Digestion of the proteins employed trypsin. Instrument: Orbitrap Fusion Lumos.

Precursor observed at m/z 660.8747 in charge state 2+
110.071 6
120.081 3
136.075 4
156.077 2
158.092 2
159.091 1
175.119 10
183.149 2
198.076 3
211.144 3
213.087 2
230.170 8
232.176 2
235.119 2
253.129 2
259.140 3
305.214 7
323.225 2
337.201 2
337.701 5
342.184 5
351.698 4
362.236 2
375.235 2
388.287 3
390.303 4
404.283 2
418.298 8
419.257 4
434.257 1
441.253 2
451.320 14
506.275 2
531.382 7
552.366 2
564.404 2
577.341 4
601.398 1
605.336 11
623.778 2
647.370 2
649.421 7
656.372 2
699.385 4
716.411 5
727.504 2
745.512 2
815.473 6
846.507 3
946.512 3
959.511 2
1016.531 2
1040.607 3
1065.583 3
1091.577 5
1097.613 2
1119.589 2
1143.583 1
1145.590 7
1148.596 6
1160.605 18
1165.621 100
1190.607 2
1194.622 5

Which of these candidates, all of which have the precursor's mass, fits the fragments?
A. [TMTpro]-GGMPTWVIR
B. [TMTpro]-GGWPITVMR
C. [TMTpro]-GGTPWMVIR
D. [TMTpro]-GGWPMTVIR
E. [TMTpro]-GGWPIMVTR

Which one? E, [TMTpro]-GGWPIMVTR. Matched fragment ions of the b and y series: 5 for A, 8 for B, 4 for C, 6 for D and 10 for E.

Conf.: 0.99
Matched peaks: y1-17 = 158.092, W immonium = 159.091, y1 = 175.119, y2-17 = 259.140, intact tag = 305.214, b1 = 362.236, y3 = 375.235, b2 = 419.257, y4 = 506.275, a3 = 577.341, b3 = 605.336, y6-17 = 699.385, y6 = 716.411, b5 = 815.473, b6 = 946.512, y8 = 959.511